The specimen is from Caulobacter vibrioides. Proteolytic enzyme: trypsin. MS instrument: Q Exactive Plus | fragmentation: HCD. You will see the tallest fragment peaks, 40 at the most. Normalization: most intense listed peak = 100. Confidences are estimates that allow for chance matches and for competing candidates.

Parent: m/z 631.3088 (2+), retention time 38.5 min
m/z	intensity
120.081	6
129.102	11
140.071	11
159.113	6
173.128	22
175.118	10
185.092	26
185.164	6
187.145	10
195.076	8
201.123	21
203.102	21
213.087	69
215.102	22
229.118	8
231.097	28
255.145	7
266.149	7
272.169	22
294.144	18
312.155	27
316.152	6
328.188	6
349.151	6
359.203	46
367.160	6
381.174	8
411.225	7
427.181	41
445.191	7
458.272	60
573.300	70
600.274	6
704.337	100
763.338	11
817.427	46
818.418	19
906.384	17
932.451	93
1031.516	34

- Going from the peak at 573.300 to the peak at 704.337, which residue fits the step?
  Subtraction gives 131.037, which matches the residue mass of methionine (M) (131.040).

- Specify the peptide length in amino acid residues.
  Its length is 11 residues.

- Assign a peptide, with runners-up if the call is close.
  ETVDLMDVSPR - 99%

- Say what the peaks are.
  m/z 704.34: y6
m/z 932.45: y8
m/z 573.30: y5
m/z 213.09: b2-H2O
m/z 458.27: y4
m/z 359.20: y3
m/z 817.43: y7
m/z 427.18: b4-H2O
m/z 1031.52: y9
m/z 231.10: b2
m/z 312.16: b3-H2O
m/z 185.09: int SP
m/z 272.17: y2
m/z 215.10: int VD
m/z 173.13: int TV-CO
m/z 203.10: a2
m/z 201.12: int TV
m/z 175.12: y1
m/z 229.12: int DL
m/z 445.19: b4
m/z 255.15: y2-NH3
m/z 316.15: int TVD
m/z 328.19: int VDL

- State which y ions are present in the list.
  y1, y2, y3, y4, y5, y6, y7, y8 and y9.

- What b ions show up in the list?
  b2 and b4.